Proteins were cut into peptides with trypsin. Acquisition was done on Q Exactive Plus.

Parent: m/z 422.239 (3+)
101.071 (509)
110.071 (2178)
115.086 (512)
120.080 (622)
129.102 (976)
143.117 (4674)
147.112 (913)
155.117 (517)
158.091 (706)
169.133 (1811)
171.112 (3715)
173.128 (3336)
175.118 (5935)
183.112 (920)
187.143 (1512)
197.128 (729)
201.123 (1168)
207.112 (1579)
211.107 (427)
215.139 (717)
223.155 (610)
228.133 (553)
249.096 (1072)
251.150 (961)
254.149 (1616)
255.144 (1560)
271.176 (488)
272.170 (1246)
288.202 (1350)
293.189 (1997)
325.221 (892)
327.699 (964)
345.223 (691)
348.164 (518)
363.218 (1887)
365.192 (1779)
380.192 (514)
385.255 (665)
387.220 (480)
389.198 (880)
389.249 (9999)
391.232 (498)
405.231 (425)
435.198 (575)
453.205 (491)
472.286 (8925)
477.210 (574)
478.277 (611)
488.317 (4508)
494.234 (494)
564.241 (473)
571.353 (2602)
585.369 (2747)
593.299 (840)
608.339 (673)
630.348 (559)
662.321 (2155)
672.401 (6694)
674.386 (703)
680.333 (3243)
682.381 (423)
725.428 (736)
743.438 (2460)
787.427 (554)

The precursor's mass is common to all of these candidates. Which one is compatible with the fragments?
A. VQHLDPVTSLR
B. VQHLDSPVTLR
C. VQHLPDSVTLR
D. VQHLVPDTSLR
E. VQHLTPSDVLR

B; VQHLDSPVTLR.

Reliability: confident
Fragment matches: 101.071 (immonium Q), 110.071 (immonium H), 158.091 (y1-NH3), 169.133 (internal-PV-CO), 173.128 (internal-VT-CO), 175.118 (y1), 183.112 (internal-VT-H2O), 187.143 (internal-TL-CO), 197.128 (internal-PV), 201.123 (internal-VT), 211.107 (b2-NH3), 215.139 (internal-TL), 223.155 (internal-HL-CO), 228.133 (b2), 251.150 (internal-HL), 271.176 (y2-NH3), 288.202 (y2), 293.189 (y5^2), 327.699 (y6-H2O^2), 348.164 (b3-NH3), 365.192 (b3), 380.192 (b7-H2O^2), 389.198 (b7^2), 389.249 (y3), 453.205 (internal-HLDS), 478.277 (b4), 488.317 (y4), 494.234 (internal-QHLD), 585.369 (y5), 593.299 (b5), 662.321 (b6-H2O), 672.401 (y6), 680.333 (b6), 787.427 (y7)